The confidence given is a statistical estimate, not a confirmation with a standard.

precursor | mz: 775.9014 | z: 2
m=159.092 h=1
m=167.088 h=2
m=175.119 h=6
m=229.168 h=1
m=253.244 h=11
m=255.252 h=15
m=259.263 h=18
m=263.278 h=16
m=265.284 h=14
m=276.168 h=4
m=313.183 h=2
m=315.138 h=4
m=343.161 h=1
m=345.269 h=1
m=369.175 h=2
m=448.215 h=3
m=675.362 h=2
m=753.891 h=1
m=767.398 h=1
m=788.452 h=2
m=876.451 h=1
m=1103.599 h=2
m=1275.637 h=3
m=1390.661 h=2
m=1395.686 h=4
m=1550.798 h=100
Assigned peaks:
y1 +R	175.119
y2 +T	276.168
y4 +GD	448.215
y8	876.451
b4	675.362
b5 +L	788.452
b8 +TVD	1103.599
b10 +GD	1275.637
parent-NH3++	767.398
parent	1550.798
Proposed sequence: (tmtpro)-GPSELTVDGDTR, probability 90%
Calculated mass: 1549.7909 Da | Error: -1.7 ppm | Explained intensity: 56% | Bonds covered: 5 of 11 | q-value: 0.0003 | Measured neutral mass: 1549.788 Da

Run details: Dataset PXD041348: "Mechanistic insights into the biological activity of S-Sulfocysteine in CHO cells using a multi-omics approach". Species sampled: Cricetulus griseus. Sample details: run type: fraction series; strain: CHO-K1 GS; material: cells; extract: tryptic peptides, high pH reversed-phase fraction; fraction: fraction 1. Enzyme: trypsin. The peptides were measured on timsTOF Pro.